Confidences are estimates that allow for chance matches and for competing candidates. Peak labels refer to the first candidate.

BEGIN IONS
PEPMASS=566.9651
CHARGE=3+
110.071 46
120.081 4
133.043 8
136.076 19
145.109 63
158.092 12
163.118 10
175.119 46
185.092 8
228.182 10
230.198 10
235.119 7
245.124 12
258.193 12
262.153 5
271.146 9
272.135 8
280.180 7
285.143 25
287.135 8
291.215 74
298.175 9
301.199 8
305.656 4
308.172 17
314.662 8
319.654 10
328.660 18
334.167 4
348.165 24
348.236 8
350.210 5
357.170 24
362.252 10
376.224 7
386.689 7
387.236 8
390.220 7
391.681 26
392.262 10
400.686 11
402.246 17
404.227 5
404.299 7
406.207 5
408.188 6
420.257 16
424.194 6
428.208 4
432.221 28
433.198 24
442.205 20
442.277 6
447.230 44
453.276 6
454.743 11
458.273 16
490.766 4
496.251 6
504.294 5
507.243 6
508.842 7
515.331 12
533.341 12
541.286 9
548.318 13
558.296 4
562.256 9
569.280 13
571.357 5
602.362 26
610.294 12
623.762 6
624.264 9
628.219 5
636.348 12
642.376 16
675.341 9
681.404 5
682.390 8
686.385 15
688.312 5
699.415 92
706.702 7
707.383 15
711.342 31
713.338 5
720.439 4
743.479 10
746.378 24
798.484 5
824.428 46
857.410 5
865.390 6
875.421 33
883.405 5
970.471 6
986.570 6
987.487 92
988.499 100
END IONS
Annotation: 699.415 y6, 145.109 intact tag, 110.071 imm(H), 175.119 y1, 432.221 b3, 602.362 y5, 391.681 b7-H2O^2, 285.143 b4^2, 357.170 b6^2, 348.165 b6-H2O^2, 442.205 b8-H2O^2, 328.660 b5^2, 402.246 y3, 569.280 b4, 515.331 y4, 158.092 y1-NH3, 400.686 b7^2, 319.654 b5-H2O^2, 541.286 a4, 298.175 int(TVP), 682.390 y6-NH3, 272.135 y2-NH3, 986.570 y9, 713.338 b6, 350.210 y6^2, 404.227 a3, 798.484 y7, 681.404 y6-H2O, 883.405 b8-H2O
Proposed peptide: (+144.10)-GTEHSGSTVPSILNR
ID confidence: 99%
Not ruled out: none close
Modifications: an iTRAQ 4-plex tag on the N-terminus | Elemental formula: C68[13C]3H119N22[15N]O25 | Calculated monoisotopic mass: 1697.8818 Da | Mass error: -4.9 ppm | Cleavages seen: 11 of 14 | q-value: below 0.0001 | Observed mass: 1697.873 Da | Order taken from the database: G1-E3, L13-N14

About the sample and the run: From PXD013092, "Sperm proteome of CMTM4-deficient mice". The origin of the sample is Mus musculus. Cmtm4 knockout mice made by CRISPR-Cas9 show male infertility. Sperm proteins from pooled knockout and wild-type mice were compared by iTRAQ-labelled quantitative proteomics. Sample details: material: sperm; itraq mix: Cmtm4 knockout and wild type. Protease used: trypsin. Data were collected on Q Exactive.